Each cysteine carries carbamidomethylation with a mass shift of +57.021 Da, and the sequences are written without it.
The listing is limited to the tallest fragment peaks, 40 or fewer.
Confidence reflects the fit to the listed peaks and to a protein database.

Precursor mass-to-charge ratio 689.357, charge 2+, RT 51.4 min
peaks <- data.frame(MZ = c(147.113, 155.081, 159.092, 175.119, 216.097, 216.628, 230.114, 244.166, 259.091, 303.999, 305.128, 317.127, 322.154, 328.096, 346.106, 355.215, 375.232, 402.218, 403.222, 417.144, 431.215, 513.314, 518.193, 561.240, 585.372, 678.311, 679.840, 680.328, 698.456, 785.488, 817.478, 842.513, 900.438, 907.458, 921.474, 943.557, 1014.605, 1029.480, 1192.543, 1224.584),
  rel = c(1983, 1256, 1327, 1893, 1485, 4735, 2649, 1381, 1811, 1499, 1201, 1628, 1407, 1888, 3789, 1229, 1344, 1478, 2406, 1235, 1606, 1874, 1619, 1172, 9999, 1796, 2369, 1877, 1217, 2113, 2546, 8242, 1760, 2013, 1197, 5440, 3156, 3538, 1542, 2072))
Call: ESM[Oxidation]ATGSIPITVR
Match probability: 99%
Other candidates: -
Modifications: oxidation on M3; Theoretical neutral mass: 1376.6970 Da; Explained intensity: 42%; Cleavages seen: 7 of 12; Organism: Bos taurus; Residues whose order the peaks leave open: E1-A4, P9-I10, T11-V12
Annotation:
ion	m/z
y5+	585.372
y8+	842.513
y9+	943.557
b3-H2O+	346.106
ATG internal	230.114
y7+	785.488
y1+	175.119
b5-H2O+	518.193
y3+	375.232
b4-H2O+	417.144
y6+	698.456

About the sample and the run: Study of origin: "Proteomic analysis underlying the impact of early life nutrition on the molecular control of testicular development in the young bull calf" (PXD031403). Sample source (organism): Bos taurus. Recorded for this sample: material: testes parenchyma. Protein digestion was performed with trypsin. MS/MS on Q Exactive, fragmentation by HCD.